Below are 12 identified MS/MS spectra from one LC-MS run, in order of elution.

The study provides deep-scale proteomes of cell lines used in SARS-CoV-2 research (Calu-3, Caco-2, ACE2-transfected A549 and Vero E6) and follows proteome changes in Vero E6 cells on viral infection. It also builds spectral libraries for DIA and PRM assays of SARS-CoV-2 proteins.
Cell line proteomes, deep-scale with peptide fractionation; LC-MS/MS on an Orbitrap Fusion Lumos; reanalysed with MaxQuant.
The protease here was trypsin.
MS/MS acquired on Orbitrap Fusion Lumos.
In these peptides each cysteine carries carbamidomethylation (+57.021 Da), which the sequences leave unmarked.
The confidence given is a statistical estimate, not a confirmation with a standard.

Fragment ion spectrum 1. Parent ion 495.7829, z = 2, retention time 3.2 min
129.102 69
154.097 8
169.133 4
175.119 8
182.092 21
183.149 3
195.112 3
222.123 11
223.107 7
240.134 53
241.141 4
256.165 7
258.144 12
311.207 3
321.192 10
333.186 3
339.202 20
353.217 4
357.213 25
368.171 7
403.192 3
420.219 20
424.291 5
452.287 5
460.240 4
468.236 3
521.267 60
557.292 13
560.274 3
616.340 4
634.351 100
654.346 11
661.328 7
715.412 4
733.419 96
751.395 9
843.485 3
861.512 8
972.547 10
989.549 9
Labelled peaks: 175.119 [y1]; 333.186 [y3]; 420.219 [y4]; 521.267 [y5]; 634.351 [y6]; 733.419 [y7]; 861.512 [y8]; 258.144 [b2]; 357.213 [b3]; 403.192 [y4-NH3]; 616.340 [y6-H2O]; 715.412 [y7-H2O]; 240.134 [b2-H2O]; 339.202 [b3-H2O]; 452.287 [b4-H2O]
Candidates, best first:
  EKVLTSSAR, 99%
Modifications: none
Precursor mass error: +0.7 ppm
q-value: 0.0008
Likely interfering peptide: KEVDSKPVSQKPPPPSEK (4+), giving 460.240 [y4]; 557.292 [y5]; 654.346 [y6]; 751.395 [y7]

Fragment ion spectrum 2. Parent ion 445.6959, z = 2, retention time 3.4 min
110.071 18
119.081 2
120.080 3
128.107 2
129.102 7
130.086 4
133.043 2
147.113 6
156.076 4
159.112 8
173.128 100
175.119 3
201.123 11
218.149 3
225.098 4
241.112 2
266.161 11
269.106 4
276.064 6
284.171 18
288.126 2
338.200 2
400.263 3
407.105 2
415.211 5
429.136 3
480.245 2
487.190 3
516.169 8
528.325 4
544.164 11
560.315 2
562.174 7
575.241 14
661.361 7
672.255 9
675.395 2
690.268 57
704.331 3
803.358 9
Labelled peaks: 147.113 [y1]; 284.171 [y2]; 415.211 [y3]; 575.241 [y4]; 288.126 [y4 2+]; 690.268 [y5]; 803.358 [y6]; 201.123 [b2]; 129.102 [y1-H2O]; 130.086 [y1-NH3]; 266.161 [y2-H2O]; 672.255 [y5-H2O]; 173.128 [a2]; 241.112 [int. MH-CO]; 269.106 [int. MH]; 276.064 [int. DC]; 407.105 [int. DCM]; 429.136 [int. CMH]; 544.164 [int. DCMH]; 110.071 [H immonium]; 133.043 [C(cam) immonium]
Candidates, best first:
  SLDCMHK, 99%
Modifications: only the fixed ones
Precursor mass error: -1.5 ppm
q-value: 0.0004

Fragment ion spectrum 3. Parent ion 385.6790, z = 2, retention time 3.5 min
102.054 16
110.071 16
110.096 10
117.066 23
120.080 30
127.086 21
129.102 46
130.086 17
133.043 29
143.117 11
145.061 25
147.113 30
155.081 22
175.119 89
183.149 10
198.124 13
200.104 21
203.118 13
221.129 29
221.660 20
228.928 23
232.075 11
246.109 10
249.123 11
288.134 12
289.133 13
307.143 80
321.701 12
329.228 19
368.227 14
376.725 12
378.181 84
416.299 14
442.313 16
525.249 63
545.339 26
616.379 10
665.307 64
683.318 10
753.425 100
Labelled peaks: 147.113 [y1]; 307.143 [y2]; 378.181 [y3]; 525.249 [y4]; 683.318 [y6]; 145.061 [b2]; 246.109 [b3]; 129.102 [y1-H2O]; 130.086 [y1-NH3]; 289.133 [y2-H2O]; 665.307 [y6-H2O]; 117.066 [a2]; 120.080 [F immonium]; 133.043 [C(cam) immonium]
Candidates, best first:
  SGTFACK, 99%
Modifications: only the fixed ones
Precursor mass error: +0.7 ppm
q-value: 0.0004

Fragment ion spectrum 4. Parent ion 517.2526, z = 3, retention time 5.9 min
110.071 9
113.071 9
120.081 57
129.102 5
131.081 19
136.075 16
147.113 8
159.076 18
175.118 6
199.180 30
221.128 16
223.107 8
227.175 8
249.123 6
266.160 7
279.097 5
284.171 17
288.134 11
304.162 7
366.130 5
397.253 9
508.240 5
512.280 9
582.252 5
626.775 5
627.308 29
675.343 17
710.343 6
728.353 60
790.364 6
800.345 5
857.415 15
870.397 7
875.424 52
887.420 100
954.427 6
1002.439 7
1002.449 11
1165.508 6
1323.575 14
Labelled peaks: 175.118 [y1]; 304.162 [y2]; 675.343 [y5]; 790.364 [y6]; 887.420 [y7]; 1002.449 [y8]; 1165.508 [y9]; 626.775 [y10 2+]; 1323.575 [y11]; 227.175 [b2]; 875.424 [b8]; 870.397 [y7-NH3]; 857.415 [b8-H2O]; 199.180 [a2]; 131.081 [int. AS-CO]; 159.076 [int. AS]; 279.097 [int. YD]; 366.130 [int. SYD]; 136.075 [Y immonium]
Candidates, best first:
  IIASYDPDNKEER, 99%
Modifications: none
Precursor mass error: -3.9 ppm
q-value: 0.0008

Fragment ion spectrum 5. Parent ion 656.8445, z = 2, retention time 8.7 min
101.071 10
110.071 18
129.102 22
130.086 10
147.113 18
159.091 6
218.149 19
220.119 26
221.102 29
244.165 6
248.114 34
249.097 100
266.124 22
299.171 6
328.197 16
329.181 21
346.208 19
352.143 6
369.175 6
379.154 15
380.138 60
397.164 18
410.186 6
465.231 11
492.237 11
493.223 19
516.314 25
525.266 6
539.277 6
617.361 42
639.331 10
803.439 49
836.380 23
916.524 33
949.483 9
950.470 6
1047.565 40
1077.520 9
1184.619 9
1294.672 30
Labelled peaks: 147.113 [y1]; 218.149 [y2]; 346.208 [y3]; 516.314 [y5]; 617.361 [y6]; 803.439 [y7]; 916.524 [y8]; 1047.565 [y9]; 1184.619 [y10]; 266.124 [b2]; 397.164 [b3]; 129.102 [y1-H2O]; 130.086 [y1-NH3]; 328.197 [y3-H2O]; 329.181 [y3-NH3]; 248.114 [b2-H2O]; 249.097 [b2-NH3]; 379.154 [b3-H2O]; 380.138 [b3-NH3]; 492.237 [b4-H2O]; 493.223 [b4-NH3]; 836.380 [b7-H2O]; 1077.520 [b9-H2O]; 101.071 [a1]; 299.171 [int. GIQ]; 110.071 [H immonium]; 159.091 [W immonium]
Candidates, best first:
  QHMLWTGIQAK, 99%
Modifications: none
Precursor mass error: -1.0 ppm
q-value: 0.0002

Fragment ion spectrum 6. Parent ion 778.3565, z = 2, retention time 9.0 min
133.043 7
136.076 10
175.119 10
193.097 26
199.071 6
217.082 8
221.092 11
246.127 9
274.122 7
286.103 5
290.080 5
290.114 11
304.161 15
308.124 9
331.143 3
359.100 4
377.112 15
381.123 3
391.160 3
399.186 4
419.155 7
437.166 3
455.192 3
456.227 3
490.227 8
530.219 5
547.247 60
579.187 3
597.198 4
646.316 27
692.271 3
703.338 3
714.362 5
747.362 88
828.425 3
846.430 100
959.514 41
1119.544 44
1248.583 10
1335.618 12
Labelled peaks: 175.119 [y1]; 304.161 [y2]; 490.227 [y4]; 547.247 [y5]; 646.316 [y6]; 747.362 [y7]; 846.430 [y8]; 959.514 [y9]; 1119.544 [y10]; 1248.583 [y11]; 1335.618 [y12]; 221.092 [b2]; 308.124 [b3]; 437.166 [b4]; 597.198 [b5]; 530.219 [y5-NH3]; 828.425 [y8-H2O]; 290.114 [b3-H2O]; 419.155 [b4-H2O]; 579.187 [b5-H2O]; 692.271 [b6-H2O]; 193.097 [a2]; 199.071 [int. SE-H2O]; 217.082 [int. SE]; 246.127 [int. CI-CO]; 274.122 [int. CI]; 290.080 [int. EC]; 359.100 [int. SEC-H2O]; 377.112 [int. SEC]; 133.043 [C(cam) immonium]; 136.076 [Y immonium]
Candidates, best first:
  GYSECIVTVGGEER, 99%
Modifications: only the fixed ones
Precursor mass error: +0.0 ppm
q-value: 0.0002

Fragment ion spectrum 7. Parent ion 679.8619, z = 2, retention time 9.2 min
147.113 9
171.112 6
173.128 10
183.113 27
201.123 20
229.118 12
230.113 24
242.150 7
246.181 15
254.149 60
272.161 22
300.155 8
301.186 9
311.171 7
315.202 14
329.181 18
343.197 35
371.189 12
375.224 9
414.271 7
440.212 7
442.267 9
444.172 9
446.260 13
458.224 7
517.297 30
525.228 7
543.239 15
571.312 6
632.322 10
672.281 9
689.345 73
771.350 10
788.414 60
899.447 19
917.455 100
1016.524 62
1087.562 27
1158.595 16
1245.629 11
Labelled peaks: 147.113 [y1]; 246.181 [y2]; 375.224 [y3]; 446.260 [y4]; 517.297 [y5]; 632.322 [y6]; 689.345 [y7]; 788.414 [y8]; 917.455 [y9]; 1016.524 [y10]; 1087.562 [y11]; 1158.595 [y12]; 1245.629 [y13]; 201.123 [b2]; 272.161 [b3]; 343.197 [b4]; 442.267 [b5]; 571.312 [b6]; 899.447 [y9-H2O]; 183.113 [b2-H2O]; 254.149 [b3-H2O]; 173.128 [a2]; 315.202 [a4]; 414.271 [a5]; 171.112 [int. AV]; 229.118 [int. VE]; 230.113 [int. SAA]; 242.150 [int. AAV]; 300.155 [int. AVE]; 329.181 [int. SAAV]; 371.189 [int. AAVE]
Candidates, best first:
  LSAAVEVGDAAEVK, 99%
Modifications: none
Precursor mass error: +0.2 ppm
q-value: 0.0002

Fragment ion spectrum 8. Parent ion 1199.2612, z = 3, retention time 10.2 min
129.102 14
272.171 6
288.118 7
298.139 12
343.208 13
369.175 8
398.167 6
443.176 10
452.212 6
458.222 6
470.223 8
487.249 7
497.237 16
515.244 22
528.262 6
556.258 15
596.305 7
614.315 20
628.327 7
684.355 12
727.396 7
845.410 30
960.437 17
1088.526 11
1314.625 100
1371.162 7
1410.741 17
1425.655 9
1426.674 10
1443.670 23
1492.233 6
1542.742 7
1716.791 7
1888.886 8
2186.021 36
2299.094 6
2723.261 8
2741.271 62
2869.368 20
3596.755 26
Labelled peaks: 272.171 [y2]; 343.208 [y3]; 845.410 [y9]; 960.437 [y10]; 1088.526 [y11]; 1314.625 [y13]; 1443.670 [y14]; 1542.742 [y15]; 1716.791 [y17]; 1888.886 [y19]; 2186.021 [y22]; 2299.094 [y23]; 2741.271 [y27]; 2869.368 [y28]; 515.244 [b6]; 614.315 [b7]; 727.396 [b8]; 1410.741 [b14]; 1425.655 [y14-H2O]; 2723.261 [y27-H2O]; 1426.674 [y28-NH3 2+]; 497.237 [b6-H2O]; 596.305 [b7-H2O]; 129.102 [a2]; 487.249 [a6]; 288.118 [int. SEA]; 298.139 [int. PAE]; 369.175 [int. PAEA]; 443.176 [int. PSEE]; 470.223 [int. PEKD]; 556.258 [int. PSEEL]
Candidates, best first:
  GVSEAAVLKPSEELPAEATSSVEPEKDSGSAAEAPR, 85%
Modifications: none
Precursor mass error: +2.2 ppm
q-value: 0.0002

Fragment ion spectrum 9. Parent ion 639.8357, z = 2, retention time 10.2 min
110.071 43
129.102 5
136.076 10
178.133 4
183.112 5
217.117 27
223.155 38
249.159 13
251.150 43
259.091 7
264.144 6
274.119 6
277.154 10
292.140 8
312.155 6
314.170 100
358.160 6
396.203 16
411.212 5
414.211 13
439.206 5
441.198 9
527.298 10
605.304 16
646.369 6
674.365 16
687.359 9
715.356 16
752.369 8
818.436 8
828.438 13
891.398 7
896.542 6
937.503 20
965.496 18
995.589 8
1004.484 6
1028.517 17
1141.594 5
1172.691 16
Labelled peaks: 217.117 [y2]; 314.170 [y3]; 605.304 [y6]; 752.369 [y7]; 1028.517 [y9]; 1141.594 [y10]; 251.150 [b2]; 414.211 [b3]; 527.298 [b4]; 674.365 [b5]; 828.438 [b7]; 965.496 [b8]; 396.203 [b3-H2O]; 223.155 [a2]; 646.369 [a5]; 937.503 [a8]; 249.159 [int. LY-CO]; 277.154 [int. LY]; 292.140 [int. PGH]; 439.206 [int. FPGH]; 110.071 [H immonium]; 136.076 [Y immonium]
Candidates, best first:
  HLYLFPGHPPT, 99%
Modifications: none
Precursor mass error: +0.9 ppm
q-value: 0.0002

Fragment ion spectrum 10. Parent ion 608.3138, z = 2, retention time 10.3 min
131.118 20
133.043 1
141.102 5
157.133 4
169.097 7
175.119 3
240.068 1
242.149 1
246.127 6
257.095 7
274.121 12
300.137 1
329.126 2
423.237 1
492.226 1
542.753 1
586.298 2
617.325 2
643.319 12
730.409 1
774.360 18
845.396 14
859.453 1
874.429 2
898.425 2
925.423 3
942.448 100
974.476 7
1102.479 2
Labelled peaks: 175.119 [y1]; 617.325 [y5]; 730.409 [y6]; 859.453 [y7]; 974.476 [y8]; 242.149 [b2]
Candidates, best first:
  LQDEIEEALR, 90%
Modifications: none
Precursor mass error: -1.0 ppm
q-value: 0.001
Likely interfering peptide: LCPAMGYTFR (2+), giving 274.121 [b2]; 423.237 [y3]; 586.298 [y4]; 643.319 [y5]; 774.360 [y6]; 845.396 [y7]; 942.448 [y8]; 1102.479 [y9]

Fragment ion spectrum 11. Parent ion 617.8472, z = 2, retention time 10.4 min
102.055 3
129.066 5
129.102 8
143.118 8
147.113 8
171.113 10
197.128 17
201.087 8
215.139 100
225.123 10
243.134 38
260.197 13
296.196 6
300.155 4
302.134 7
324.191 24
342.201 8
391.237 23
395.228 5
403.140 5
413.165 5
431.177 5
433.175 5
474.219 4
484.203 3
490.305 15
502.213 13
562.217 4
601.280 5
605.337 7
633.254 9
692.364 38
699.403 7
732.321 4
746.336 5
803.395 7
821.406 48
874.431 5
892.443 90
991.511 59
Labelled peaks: 147.113 [y1]; 260.197 [y2]; 699.403 [y6]; 129.102 [y1-H2O]
Candidates, best first:
  KYMLPLDNLK, 90%
Modifications: none
Precursor mass error: +0.6 ppm
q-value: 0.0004
Likely interfering peptide: EIVAESDVMLK (2+), giving 243.134 [b2]; 342.201 [b3]; 391.237 [y3]; 490.305 [y4]; 605.337 [y5]; 692.364 [y6]; 821.406 [y7]; 892.443 [y8]; 991.511 [y9]

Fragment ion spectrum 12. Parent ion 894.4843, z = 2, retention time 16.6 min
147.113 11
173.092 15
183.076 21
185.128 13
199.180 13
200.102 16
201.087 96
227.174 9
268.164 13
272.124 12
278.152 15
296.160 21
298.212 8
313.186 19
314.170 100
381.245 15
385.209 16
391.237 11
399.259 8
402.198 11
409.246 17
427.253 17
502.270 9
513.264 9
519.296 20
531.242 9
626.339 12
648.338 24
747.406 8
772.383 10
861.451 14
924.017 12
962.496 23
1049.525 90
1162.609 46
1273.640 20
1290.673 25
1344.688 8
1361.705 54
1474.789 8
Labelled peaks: 147.113 [y1]; 278.152 [y2]; 391.237 [y3]; 519.296 [y4]; 648.338 [y5]; 747.406 [y6]; 861.451 [y7]; 962.496 [y8]; 1049.525 [y9]; 1162.609 [y10]; 1290.673 [y11]; 1361.705 [y12]; 1474.789 [y13]; 201.087 [b2]; 314.170 [b3]; 427.253 [b4]; 502.270 [y4-NH3]; 1273.640 [y11-NH3]; 1344.688 [y12-NH3]; 183.076 [b2-H2O]; 296.160 [b3-H2O]; 409.246 [b4-H2O]; 173.092 [a2]; 399.259 [a4]; 185.128 [int. AL]; 199.180 [int. LI-CO]; 200.102 [int. AQ]; 227.174 [int. LI]; 298.212 [int. ALI]; 313.186 [int. IAQ]; 402.198 [int. STNV]
Candidates, best first:
  EALIAQISTNVEQLMK, 99%
Modifications: none
Precursor mass error: +2.3 ppm
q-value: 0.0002